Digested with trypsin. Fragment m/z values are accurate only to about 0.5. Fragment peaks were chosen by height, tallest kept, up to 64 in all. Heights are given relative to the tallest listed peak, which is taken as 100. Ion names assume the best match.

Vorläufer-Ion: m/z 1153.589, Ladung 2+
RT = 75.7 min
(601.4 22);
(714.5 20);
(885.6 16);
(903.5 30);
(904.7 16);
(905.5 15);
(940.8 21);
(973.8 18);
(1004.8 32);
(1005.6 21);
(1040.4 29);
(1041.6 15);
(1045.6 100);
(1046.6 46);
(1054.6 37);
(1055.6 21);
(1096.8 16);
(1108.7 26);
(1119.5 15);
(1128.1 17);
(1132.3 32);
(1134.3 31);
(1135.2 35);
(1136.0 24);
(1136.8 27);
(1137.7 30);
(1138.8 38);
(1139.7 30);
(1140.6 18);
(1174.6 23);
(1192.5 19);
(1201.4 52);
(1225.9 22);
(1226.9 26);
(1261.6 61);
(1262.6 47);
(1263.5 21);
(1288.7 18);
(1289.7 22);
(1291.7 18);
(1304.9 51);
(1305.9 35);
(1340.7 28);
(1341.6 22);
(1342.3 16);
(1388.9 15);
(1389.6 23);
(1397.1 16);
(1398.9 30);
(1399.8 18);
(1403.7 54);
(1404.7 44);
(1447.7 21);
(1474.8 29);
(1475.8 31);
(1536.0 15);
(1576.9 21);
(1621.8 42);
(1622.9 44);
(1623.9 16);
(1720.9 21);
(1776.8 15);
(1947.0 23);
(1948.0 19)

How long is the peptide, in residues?
23 residues in total.

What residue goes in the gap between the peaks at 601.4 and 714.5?
They sit 113.1 apart, and that matches leucine or isoleucine (L/I) (residue mass 113.1).

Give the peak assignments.
| m/z | ion |
|---|---|
| 601.4 | y7 |
| 714.5 | y8 |
| 903.5 | b9 |
| 904.7 | b9 13C |
| 1045.6 | y11 |
| 1046.6 | y11 13C |
| 1174.6 | y12 |
| 1261.6 | b12 |
| 1262.6 | b12 13C |
| 1288.7 | y13 |
| 1340.7 | b13-H2O |
| 1403.7 | y14 |
| 1404.7 | y14 13C |
| 1474.8 | y15 |
| 1475.8 | y15 13C |
| 1621.8 | y16 |
| 1622.9 | y16 13C |
| 1720.9 | y17 |
| 1776.8 | b17 |
| 1947.0 | b19 |
| 1948.0 | b19 13C |

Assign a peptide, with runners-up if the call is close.
1. DNVASVVFADNEPAYLAGIAAAK (99%)